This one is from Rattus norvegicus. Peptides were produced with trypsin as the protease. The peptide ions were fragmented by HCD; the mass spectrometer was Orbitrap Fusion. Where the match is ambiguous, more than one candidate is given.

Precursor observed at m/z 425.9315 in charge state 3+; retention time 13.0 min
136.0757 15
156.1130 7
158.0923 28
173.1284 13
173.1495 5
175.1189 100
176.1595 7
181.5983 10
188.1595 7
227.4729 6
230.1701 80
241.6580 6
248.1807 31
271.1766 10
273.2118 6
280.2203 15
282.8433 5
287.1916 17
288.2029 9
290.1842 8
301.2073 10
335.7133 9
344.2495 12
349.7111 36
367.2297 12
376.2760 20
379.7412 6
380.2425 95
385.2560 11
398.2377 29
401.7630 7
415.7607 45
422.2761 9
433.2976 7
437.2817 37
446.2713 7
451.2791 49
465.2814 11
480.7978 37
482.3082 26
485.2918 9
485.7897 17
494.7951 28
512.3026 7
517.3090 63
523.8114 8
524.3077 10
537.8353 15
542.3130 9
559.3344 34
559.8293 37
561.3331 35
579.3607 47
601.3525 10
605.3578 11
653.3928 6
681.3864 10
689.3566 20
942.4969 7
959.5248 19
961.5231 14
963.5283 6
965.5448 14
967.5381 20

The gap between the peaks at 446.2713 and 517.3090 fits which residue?
Here the gap is 71.0377, a match for alanine (A) with its residue mass of 71.0371.

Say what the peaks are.
175.1189 -> y1 +R; 288.2029 -> y2 +L; 446.2713 -> y4 +AS; 517.3090 -> y5 +A; 689.3566 -> y7 +GD; 380.2425 -> b3(2+) +[TMT6plex]-K[TMT6plex]GD; 415.7607 -> b4(2+) +A; 451.2791 -> b5(2+) +A; 494.7951 -> b6(2+) +S; 158.0923 -> y1-NH3; 271.1766 -> y2-NH3; 485.7897 -> b6-H2O(2+); 230.1701 -> cleaved tag

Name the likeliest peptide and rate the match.
[TMT6plex]-K[TMT6plex]GDAASLR, 99%

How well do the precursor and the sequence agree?
Calculated m/z 425.9310 implies an error of +1.1 ppm.